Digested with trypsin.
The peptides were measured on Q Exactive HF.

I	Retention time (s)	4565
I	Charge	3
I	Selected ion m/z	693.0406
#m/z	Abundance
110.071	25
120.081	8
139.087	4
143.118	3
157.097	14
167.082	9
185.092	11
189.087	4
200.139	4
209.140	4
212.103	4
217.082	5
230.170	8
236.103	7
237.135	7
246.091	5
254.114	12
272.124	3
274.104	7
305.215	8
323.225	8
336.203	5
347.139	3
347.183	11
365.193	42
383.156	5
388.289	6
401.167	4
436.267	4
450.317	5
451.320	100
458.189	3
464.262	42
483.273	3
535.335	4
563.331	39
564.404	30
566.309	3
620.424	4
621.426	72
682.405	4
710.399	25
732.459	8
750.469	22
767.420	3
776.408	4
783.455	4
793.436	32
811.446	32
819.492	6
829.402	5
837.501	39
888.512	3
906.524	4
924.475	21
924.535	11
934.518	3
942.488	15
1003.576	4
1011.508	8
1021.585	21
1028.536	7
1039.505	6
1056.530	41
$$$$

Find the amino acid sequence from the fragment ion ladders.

The precursor has m/z 693.0406 and charge 3+, which gives a neutral mass of 2076.100 Da.

y ions in order from the C-terminus, measured from water plus a proton (19.018):
y1 451.320: +432.302 = K(+304.21)
y2 564.404: +113.084 = L/I
y3 621.426: +57.022 = G
y4 750.469: +129.043 = E
y5 837.501: +87.032 = S
y6 924.535: +87.034 = S
y7 1021.585: +97.050 = P
Final y -> MH+: 1055.52 = residues left unassigned

From the N-terminus, the b series, with one proton (1.007) as its origin:
b(n) 365.193: +364.186 = residues left unassigned
b(n) 464.262: +99.069 = V
b(n) 563.331: +99.069 = V
b(n) 710.399: +147.068 = F
b(n) 811.446: +101.047 = T
b(n) 942.488: +131.042 = M
b(n) 1056.530: +114.042 = N

Combined: <364.186>VVFTMNPSSEGLK(+304.21). These steps give only the mass of each gap. L = Leu or Ile.

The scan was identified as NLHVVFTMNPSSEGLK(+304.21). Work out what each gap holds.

NLH weighs 364.186, for the gap of 364.186.
Calculated mass 2076.100 Da; observed 2076.100 Da.

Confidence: confident, 99%
Explained peaks: y1 at 451.320, y2 at 564.404, y3 at 621.426, y4 at 750.469, y5 at 837.501, y6 at 924.535, y7 at 1021.585, b3 at 365.193, b4 at 464.262, b5 at 563.331, b6 at 710.399, b7 at 811.446, b8 at 942.488, b9 at 1056.530, y4-H2O at 732.459, y5-H2O at 819.492, y6-H2O at 906.524, y7-H2O at 1003.576, b3-H2O at 347.183, b7-H2O at 793.436, b8-H2O at 924.475, b9-NH3 at 1039.505, a2 at 200.139, a4 at 436.267, a5 at 535.335, a6 at 682.405, a7 at 783.455, a9 at 1028.536, int(PS-CO) at 157.097, int(PS-H2O) at 167.082, int(PS) at 185.092, int(SE-CO) at 189.087, int(HV-CO) at 209.140, int(NP) at 212.103, int(SE) at 217.082, int(HV) at 237.135, int(MN) at 246.091, int(PSS-H2O) at 254.114, int(PSS) at 272.124, int(SEG) at 274.104, int(HVV) at 336.203, int(TMN) at 347.139, int(PSSE) at 401.167, int(PSSEG) at 458.189, int(HVVF) at 483.273, immonium H at 110.071, immonium F at 120.081, intact tag at 305.215